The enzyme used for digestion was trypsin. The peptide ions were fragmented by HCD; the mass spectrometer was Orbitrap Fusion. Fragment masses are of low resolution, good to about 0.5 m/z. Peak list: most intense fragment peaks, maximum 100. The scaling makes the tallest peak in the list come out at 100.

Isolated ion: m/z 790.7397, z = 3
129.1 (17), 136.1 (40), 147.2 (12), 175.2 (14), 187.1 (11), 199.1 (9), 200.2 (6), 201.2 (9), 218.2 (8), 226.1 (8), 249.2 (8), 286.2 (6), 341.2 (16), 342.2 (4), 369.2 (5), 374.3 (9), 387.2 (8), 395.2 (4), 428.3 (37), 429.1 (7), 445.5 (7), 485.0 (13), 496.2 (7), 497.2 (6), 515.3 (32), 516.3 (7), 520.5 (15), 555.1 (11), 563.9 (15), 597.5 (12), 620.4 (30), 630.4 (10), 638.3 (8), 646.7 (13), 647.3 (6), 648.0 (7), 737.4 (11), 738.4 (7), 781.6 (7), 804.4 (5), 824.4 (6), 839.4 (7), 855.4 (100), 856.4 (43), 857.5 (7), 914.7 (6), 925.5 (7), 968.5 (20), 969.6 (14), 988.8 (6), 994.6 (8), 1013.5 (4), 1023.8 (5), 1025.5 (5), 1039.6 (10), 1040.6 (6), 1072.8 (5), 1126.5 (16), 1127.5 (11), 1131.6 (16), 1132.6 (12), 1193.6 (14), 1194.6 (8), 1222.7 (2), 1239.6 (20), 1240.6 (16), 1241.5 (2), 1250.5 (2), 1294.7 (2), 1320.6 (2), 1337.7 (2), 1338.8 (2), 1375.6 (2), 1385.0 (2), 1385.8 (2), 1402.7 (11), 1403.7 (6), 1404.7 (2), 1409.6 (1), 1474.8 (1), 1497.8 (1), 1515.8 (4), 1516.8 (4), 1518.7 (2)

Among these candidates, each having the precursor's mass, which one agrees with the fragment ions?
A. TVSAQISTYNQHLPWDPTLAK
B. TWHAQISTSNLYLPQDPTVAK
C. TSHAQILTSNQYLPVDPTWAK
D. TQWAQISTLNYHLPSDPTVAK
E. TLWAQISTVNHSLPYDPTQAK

B
Looking at matched b and y ions, we get 7 for A, 20 for B, 5 for C, 4 for D and 5 for E.

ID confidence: almost certain, 99%
Labelled peaks: 129.1 [y1-H2O], 136.1 [Imm-Y], 147.2 [y1], 218.2 [y2], 369.2 [b6++], 428.3 [y8++], 485.0 [y9++], 496.2 [b4], 515.3 [y5], 516.3 [y5 iso1], 563.9 [b10++], 620.4 [b11++], 630.4 [y6], 737.4 [b6], 738.4 [b6 iso1], 824.4 [b7], 855.4 [y8], 856.4 [y8 iso1], 925.5 [b8], 968.5 [y9], 969.6 [y9 iso1], 1126.5 [b10], 1127.5 [b10 iso1], 1131.6 [y10], 1132.6 [y10 iso1], 1222.7 [b11-NH3], 1239.6 [b11], 1240.6 [b11 iso1], 1402.7 [b12], 1403.7 [b12 iso1], 1515.8 [b13], 1516.8 [b13 iso1]